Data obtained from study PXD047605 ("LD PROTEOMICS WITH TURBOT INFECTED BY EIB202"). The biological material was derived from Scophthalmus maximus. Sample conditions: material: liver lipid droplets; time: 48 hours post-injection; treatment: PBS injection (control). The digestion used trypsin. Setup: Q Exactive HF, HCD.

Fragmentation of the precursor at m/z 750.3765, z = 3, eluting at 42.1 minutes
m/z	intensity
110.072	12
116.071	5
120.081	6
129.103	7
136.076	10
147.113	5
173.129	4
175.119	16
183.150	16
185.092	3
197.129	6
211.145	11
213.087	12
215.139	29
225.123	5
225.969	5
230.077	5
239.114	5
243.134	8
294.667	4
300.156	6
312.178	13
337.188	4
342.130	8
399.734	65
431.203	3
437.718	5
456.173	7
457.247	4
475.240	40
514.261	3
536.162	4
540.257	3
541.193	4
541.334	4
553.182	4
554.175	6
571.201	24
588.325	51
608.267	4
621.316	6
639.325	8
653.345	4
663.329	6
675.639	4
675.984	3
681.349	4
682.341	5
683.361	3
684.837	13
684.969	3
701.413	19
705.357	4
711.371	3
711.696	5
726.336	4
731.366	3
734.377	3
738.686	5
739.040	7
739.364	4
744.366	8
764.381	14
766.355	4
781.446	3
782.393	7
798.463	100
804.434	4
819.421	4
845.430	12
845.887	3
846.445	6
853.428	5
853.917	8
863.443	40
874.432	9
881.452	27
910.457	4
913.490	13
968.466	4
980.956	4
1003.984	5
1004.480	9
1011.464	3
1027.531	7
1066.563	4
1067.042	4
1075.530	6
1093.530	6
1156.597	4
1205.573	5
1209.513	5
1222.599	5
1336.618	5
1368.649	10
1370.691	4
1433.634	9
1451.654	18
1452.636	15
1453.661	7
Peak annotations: y6+ = 798.463, y6++ = 399.734, y4+ = 588.325, y3+ = 475.240, b8-H2O+ = 863.443, a2+ = 215.139, b8+ = 881.452, internal-PDEND = 571.201, y5+ = 701.413, b13+ = 1451.654, internal-PI-CO = 183.150, y1+ = 175.119, b7-H2O+ = 764.381, y2+ = 312.178, y7+ = 913.490, y11++ = 684.837, internal-PD = 213.087, Imm-H = 110.072, internal-PI = 211.145, y11+ = 1368.649, Imm-Y = 136.076, y17++ isotope = 1004.480, b13-H2O+ = 1433.634, b2+ = 243.134, internal-PDE = 342.130, p-H2O+++ = 744.366, internal-PDEN = 456.173, y8+ = 1027.531, b7+ = 782.393, b3+ = 300.156, b10-H2O+ = 1075.530, b10+ = 1093.530, b6-H2O+ = 663.329, internal-VP = 197.129, b2-H2O+ = 225.123, b11+ = 1222.599, y14++ = 853.428, internal-HT = 239.114, internal-ND = 230.077, b12+ = 1336.618, y17++ = 1003.984, a6+ = 653.345, b13++ = 726.336, y9+ = 1156.597, b6+ = 681.349, y4++ = 294.667, b14-NH3++ = 766.355, y7++ = 457.247, y12++ = 734.377, y6-NH3+ = 781.446, internal-PD-CO = 185.092, y8++ = 514.261, b4+ = 431.203
Best hit: ELGMLHTVPDENDPIIYHR - 99%
Chemical formula: C99H153N27O31S
Monoisotopic mass: 2248.0947 Da
Cleavages seen: 16 of 18
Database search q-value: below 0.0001
Observed mass: 2248.108 Da